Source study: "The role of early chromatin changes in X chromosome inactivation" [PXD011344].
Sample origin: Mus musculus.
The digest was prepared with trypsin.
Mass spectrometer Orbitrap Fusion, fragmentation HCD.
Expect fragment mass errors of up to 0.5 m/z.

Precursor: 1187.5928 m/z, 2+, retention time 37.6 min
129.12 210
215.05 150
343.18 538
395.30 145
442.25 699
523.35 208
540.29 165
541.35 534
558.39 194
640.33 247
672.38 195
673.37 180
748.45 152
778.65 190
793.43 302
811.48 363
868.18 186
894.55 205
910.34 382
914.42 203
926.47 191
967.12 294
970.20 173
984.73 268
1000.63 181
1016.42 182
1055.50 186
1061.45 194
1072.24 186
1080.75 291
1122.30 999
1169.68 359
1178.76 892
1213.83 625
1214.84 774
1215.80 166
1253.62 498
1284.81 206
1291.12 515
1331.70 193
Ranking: {"TLQVVVYEEEEEDGTLKQHK": "very high"}
Modifications: none
Elemental formula: C103H164N26O38
Calculated mass: 2373.1700 Da
Mass error: +0.4 ppm
Matched intensity: 47%
Peak identities: precursor-18(2+) 1178.76, b4 442.25, b3 343.18, b5 541.35, y7 811.48, y7-18 793.43, y16(2+) 967.12, y18(2+) 1080.75, b6 640.33, y1-18 129.12, b5-18 523.35, b8-18 914.42, b9 1061.45, y8 926.47, y14(2+) 868.18, y9 1055.50, y17(2+) 1016.42, y4 540.29, b2 215.05